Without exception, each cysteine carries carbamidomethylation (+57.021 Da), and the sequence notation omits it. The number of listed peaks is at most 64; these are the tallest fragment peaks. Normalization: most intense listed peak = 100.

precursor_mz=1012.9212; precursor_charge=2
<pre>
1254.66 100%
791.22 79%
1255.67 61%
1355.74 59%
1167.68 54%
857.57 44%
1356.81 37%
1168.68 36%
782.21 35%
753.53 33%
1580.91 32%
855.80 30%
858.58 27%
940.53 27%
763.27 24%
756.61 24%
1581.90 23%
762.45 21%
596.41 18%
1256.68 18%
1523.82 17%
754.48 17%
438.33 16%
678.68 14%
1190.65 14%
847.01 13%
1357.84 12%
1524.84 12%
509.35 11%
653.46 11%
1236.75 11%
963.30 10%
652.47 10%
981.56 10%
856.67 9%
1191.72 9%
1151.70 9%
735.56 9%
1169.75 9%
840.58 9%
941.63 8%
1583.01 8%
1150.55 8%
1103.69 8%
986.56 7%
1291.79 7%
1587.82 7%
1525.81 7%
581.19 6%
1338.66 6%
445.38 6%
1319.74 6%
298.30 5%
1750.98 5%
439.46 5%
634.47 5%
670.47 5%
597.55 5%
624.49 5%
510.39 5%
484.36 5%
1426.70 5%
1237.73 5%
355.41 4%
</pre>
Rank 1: EWEGPATSYM(ox)TCSAYQK (near certain, 99%)
PTMs: oxidation on M10
Theoretical neutral mass: 2023.8292 Da
Precursor error: -0.7 ppm
Matched intensity: 75%
Bonds covered: 13 of 16
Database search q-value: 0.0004
Source protein: SH3 and PX domain-containing protein 2A (SH3PXD2A, Q5TCZ1)
Residues: 837-853
Neutral mass: 2023.828 Da
Order not shown by the fragments: E1-W2, Y9-M10, Q16-K17
Peaks accounted for: 1254.66 y10, 791.22 y14++, 1255.67 y10 isotope, 1355.74 y11, 1167.68 y9, 857.57 y7, 1356.81 y11 isotope, 782.21 y14-H2O++, 753.53 b7-H2O, 1580.91 y14, 855.80 y15++, 858.58 b8, 756.61 y6, 1581.90 y14 isotope, 762.45 y13++, 596.41 y5, 1523.82 y13, 754.48 b7-H2O isotope, 438.33 y3, 678.68 y11++, 1524.84 y13 isotope, 509.35 y4, 653.46 b6-NH3, 1236.75 y10-H2O, 652.47 b6-H2O, 840.58 b8-H2O or y7-NH3, 986.56 y8-H2O, 1587.82 b14, 1338.66 y11-NH3, 445.38 b3, 298.30 b2-H2O, 1750.98 b15, 439.46 y3 isotope, 670.47 b6, 597.55 y5 isotope, 510.39 y4 isotope, 484.36 b4-H2O, 1426.70 y12

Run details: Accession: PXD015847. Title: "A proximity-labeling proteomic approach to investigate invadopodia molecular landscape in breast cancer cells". The sample material stems from Homo sapiens. BioID proximity biotinylation was used to map the in-cell neighbours of the invadopodia protein Tks5 in MDA-MB-231 breast cancer cells seeded on gelatin. Biotinylated proteins captured from cells expressing full-length Tks5-BirA*, PX-domain-deleted Tks5-BirA* (short form, not localized to invadopodia) or BirA* alone were compared by label-free quantification, with biological duplicates each injected three times. Recorded for this sample: strain: MDA-MB-231; material: cells; extract: avidin pulldown of biotinylated proteins. Digest: trypsin. Tandem mass spectra were obtained on LTQ Orbitrap Velos. Fragment tolerance: 0.5 m/z.